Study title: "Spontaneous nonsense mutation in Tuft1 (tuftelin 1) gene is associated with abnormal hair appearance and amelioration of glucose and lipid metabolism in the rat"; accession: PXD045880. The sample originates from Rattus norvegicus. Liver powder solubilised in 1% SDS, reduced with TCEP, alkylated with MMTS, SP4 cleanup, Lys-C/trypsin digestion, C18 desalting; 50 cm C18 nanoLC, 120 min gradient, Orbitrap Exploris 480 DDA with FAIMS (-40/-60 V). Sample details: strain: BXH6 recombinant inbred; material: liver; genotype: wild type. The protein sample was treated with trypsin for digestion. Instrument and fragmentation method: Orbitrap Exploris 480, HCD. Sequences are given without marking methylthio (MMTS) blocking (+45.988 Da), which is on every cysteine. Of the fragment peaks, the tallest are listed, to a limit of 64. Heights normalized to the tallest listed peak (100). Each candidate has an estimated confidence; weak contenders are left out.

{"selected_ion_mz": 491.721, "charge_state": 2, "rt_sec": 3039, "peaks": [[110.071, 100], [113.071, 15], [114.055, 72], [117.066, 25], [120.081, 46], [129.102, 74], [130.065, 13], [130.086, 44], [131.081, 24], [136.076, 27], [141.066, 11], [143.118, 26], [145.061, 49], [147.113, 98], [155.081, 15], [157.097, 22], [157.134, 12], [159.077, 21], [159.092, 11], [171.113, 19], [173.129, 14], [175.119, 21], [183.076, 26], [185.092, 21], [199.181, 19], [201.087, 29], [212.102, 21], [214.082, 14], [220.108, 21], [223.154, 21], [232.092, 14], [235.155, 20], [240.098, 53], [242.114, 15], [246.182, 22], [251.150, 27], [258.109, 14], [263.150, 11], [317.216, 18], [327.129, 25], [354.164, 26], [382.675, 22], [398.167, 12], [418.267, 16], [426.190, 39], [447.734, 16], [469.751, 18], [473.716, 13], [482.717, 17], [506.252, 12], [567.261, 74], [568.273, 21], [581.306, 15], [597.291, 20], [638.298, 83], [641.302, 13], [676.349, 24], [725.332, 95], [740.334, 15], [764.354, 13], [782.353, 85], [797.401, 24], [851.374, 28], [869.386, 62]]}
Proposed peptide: (+42.01)-ASGSACTAVK (very strong, 99%)
Mods: acetylation on the N-terminus; Molecular formula: C38H67N11O15S2; Explained intensity: 65%; Bond coverage: 9 of 9; Order taken from the database: none
Fragment ions: 147.113 y1+, 246.182 y2+, 317.216 y3+, 418.267 y4+, 567.261 y5+, 638.298 y6+, 725.332 y7+, 782.353 y8+, 869.386 y9+, 114.055 b1+, 201.087 b2+, 258.109 b3+, 129.102 y1-H2O+, 130.086 y1-NH3+, 354.164 y7-H2O++, 382.675 y8-H2O++, 851.374 y9-H2O+, 426.190 y9-H2O++, 183.076 b2-H2O+, 240.098 b3-H2O+, 327.129 b4-H2O+, 398.167 b5-H2O+, 482.717 parent-H2O++, 117.066 internal-SG-CO, 131.081 internal-SA-CO, 141.066 internal-SA-H2O, 143.118 internal-AV-CO, 145.061 internal-SG, 159.077 internal-SA, 171.113 internal-AV, 214.082 internal-SGS-H2O, 232.092 internal-SGS